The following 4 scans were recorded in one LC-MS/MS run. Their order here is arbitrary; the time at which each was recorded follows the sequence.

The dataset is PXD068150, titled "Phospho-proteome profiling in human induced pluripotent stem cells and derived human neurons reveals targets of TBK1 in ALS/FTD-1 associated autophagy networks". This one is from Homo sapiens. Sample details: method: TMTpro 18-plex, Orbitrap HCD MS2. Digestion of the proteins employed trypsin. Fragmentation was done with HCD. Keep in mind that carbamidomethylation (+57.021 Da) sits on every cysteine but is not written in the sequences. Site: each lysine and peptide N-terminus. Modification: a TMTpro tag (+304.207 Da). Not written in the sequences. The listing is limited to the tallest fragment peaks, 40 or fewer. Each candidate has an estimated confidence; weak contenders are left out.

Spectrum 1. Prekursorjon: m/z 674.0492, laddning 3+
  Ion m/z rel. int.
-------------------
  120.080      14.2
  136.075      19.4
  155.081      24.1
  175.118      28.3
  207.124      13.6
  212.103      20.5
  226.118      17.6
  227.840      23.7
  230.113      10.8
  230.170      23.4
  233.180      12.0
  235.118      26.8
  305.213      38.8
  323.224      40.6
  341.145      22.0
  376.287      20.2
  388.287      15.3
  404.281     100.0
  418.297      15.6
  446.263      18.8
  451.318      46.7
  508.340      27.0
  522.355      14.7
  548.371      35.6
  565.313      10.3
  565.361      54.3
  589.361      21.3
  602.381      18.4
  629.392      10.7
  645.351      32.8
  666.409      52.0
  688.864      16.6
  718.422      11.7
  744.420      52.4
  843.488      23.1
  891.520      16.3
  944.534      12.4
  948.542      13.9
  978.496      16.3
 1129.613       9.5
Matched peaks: 155.081 = internal-GP | 212.103 = internal-GPG | 226.118 = internal-PQ | 230.113 = internal-TQ | 305.213 = tag ion | 341.145 = internal-PQD | 376.287 = a1 | 404.281 = b1 | 446.263 = y7++ | 451.318 = y1 | 508.340 = y2 | 565.361 = y3 | 629.392 = b3 | 666.409 = y4 | 744.420 = b4 | 843.488 = b5 | 891.520 = y7 | 944.534 = b6 | 948.542 = y8 | 1129.613 = b8
First choice: VPQDVTQGPGATGGK
Assignment confidence: near certain
RT (min): 122.7

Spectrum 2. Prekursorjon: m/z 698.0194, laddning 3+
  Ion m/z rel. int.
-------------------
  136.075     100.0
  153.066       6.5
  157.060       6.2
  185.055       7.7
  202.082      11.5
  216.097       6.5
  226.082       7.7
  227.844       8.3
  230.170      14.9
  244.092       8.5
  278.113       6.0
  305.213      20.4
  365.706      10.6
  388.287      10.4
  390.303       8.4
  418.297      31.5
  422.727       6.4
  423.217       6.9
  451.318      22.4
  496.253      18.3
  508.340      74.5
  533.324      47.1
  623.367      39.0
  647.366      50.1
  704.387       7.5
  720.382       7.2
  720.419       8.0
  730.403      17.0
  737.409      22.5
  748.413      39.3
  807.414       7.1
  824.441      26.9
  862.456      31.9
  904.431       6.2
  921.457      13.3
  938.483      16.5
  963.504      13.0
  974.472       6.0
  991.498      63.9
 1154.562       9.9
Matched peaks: 136.075 = immonium Y | 202.082 = internal-NS | 216.097 = internal-NT | 226.082 = internal-NE-H2O | 244.092 = internal-NE | 278.113 = internal-YN | 305.213 = tag ion | 390.303 = a1 | 418.297 = b1 | 451.318 = y1 | 508.340 = y2 | 533.324 = b2 | 623.367 = y3 | 647.366 = b3 | 720.382 = y4-NH3 | 720.419 = a4 | 730.403 = b4-H2O | 737.409 = y4 | 748.413 = b4 | 807.414 = y5-NH3 | 824.441 = y5 | 862.456 = b5 | 921.457 = y6-NH3 | 938.483 = y6 | 963.504 = a6 | 974.472 = b6-NH3 | 991.498 = b6 | 1154.562 = b7
First choice: LDNTNEYNSNDGK
Assignment confidence: near certain
RT (min): 114.2

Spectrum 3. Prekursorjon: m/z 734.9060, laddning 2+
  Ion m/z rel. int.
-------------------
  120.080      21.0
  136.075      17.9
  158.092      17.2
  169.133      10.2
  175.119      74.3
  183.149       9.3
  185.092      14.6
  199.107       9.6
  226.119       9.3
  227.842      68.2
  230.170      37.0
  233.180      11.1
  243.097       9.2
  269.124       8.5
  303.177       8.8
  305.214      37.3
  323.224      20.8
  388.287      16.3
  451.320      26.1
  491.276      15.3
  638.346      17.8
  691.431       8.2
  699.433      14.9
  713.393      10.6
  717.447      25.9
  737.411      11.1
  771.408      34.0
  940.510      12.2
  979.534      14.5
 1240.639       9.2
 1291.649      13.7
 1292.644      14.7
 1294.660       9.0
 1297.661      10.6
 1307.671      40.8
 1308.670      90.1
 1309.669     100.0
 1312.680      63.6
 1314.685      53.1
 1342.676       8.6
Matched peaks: 120.080 = immonium F | 158.092 = y1-NH3 | 175.119 = y1 | 303.177 = y2 | 305.214 = tag ion | 491.276 = b2 | 638.346 = b3 | 737.411 = b4
First choice: GEFVTTVQQR
Assignment confidence: near certain
RT (min): 116.0

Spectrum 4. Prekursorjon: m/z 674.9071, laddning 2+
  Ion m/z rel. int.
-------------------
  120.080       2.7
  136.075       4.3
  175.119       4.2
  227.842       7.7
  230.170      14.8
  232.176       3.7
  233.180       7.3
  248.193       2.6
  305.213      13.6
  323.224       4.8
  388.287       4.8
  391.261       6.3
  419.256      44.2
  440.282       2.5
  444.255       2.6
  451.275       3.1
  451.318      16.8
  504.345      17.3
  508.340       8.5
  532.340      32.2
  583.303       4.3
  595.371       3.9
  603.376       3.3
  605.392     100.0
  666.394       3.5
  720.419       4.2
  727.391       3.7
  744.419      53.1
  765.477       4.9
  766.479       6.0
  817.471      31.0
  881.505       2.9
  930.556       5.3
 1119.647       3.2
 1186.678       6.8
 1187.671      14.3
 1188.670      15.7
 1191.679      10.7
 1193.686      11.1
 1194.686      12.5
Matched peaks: 305.213 = tag ion | 391.261 = a1 | 419.256 = b1 | 451.318 = y1 | 504.345 = a2 | 508.340 = y2 | 532.340 = b2 | 605.392 = y3 | 666.394 = prec-NH3++ | 720.419 = y4 | 727.391 = b4-NH3 | 744.419 = b4 | 817.471 = y5 | 930.556 = y6
First choice: NLPDPGK
Assignment confidence: near certain
RT (min): 116.5